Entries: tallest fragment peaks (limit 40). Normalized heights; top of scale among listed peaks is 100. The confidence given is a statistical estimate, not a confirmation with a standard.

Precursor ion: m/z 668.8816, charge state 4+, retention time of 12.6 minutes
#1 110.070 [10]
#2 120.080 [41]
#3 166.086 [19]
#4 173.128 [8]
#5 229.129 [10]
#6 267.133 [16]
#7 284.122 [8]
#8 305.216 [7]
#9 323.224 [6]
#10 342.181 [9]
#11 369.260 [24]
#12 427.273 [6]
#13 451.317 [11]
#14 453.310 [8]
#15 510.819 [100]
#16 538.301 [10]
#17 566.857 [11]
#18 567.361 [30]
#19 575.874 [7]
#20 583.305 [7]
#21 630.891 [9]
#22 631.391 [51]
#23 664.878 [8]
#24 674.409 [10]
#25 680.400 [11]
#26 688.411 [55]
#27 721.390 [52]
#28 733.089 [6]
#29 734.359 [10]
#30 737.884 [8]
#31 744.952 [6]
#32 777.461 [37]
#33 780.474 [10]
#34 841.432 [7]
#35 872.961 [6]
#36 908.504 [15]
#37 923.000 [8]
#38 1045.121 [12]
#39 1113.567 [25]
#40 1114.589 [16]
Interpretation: [+304.2071]-K[+304.2071]PADLQNLAPGTHPPFITF
Confidence: secure
Elemental formula: C113[13C]14H196N26[15N]4O32; Precursor mass error: -0.4 ppm; Share of listed intensity explained: 67%; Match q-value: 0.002; Source protein: Chloride intracellular channel protein 4 (CLIC4, Q9Y696); Location: 62-80
Identified fragments:
imm H	110.070
imm F	120.080
y1	166.086
y2	267.133
int. PAD	284.122
intact tag	305.216
int. PPF	342.181
b1 2+	369.260
b3 2+	453.310
b4 2+	510.819
b5 2+	567.361
b6 2+	631.391
b7 2+	688.411
y6	721.390
b8 2+	744.952
b9 2+	780.474
y10	1113.567

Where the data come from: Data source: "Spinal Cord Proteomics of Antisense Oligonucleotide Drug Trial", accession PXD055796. organism=Homo sapiens. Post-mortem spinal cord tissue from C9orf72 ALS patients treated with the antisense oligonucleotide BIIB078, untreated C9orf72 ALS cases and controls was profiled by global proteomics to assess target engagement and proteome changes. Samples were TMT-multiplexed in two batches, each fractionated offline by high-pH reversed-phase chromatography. The sample: run type: fraction series; material: spinal cord tissue; extract: high-pH reversed-phase peptide fraction; fraction: 25. Proteins were proteolysed with trypsin. For these measurements the instrument was Orbitrap Astral and fragmentation was done by HCD.